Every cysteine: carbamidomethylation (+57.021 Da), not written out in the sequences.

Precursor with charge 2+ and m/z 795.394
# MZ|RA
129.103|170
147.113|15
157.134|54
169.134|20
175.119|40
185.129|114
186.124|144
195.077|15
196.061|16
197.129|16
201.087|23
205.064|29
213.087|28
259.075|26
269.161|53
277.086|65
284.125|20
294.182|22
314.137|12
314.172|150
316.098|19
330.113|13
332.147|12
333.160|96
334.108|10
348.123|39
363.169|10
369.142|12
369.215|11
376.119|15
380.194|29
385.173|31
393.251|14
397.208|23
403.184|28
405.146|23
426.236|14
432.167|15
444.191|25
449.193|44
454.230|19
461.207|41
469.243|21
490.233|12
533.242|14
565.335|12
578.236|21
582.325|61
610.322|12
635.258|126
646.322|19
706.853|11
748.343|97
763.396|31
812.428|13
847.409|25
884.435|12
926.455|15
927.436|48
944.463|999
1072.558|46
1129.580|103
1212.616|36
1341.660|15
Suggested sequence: IAEM(ox)GKPVLGENCR - 99%
Chemical formula: C65H112N20O22S2
Calculated monoisotopic mass: 1588.7701 Da
Matched intensity: 81%
Backbone bonds with an ion: 11 of 13
Species: Homo sapiens
Order not fixed by the main ion series: I1-A2, N12-C13
Ions assigned: {"157.134": "a_2", "169.134": "PV-CO internal", "175.119": "y_1", "185.129": "b_2", "186.124": "GK internal", "197.129": "PV internal", "201.087": "AE internal", "205.064": "M(ox)G internal", "259.075": "EM(ox)-H2O internal", "277.086": "EM(ox) internal", "314.172": "b_3", "316.098": "EM(ox)G-H2O internal", "330.113": "AEM(ox)-H2O internal", "333.160": "M(ox)GK internal", "334.108": "EM(ox)G internal", "348.123": "AEM(ox) internal", "397.208": "b_4-CH4SO", "405.146": "AEM(ox)G internal", "432.167": "y_3-NH3", "449.193": "y_3", "454.230": "b_5-CH4SO", "461.207": "b_4", "578.236": "y_4", "582.325": "b_6-CH4SO", "610.322": "PVLGEN internal", "635.258": "y_5", "646.322": "b_6", "748.343": "y_6", "763.396": "precursor-CH4SO++", "847.409": "y_7", "926.455": "y_8-H2O", "927.436": "y_8-NH3", "944.463": "y_8", "1072.558": "y_9", "1129.580": "y_10", "1212.616": "y_11-CH4SO", "1341.660": "y_12-CH4SO"}

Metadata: Sample organism: Homo sapiens. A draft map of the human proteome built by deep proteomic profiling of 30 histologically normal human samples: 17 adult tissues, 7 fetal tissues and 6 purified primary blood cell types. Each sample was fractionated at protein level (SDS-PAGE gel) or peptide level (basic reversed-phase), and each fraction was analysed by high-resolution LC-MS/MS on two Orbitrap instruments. Recorded for this sample: clinical group: histologically normal; time: adult; material: frontal cortex; extract: SDS-PAGE gel protein fractionation; method: gel fractionation, LTQ Orbitrap Elite; fraction: 07. Digestion of the proteins employed trypsin. Fragmentation by HCD.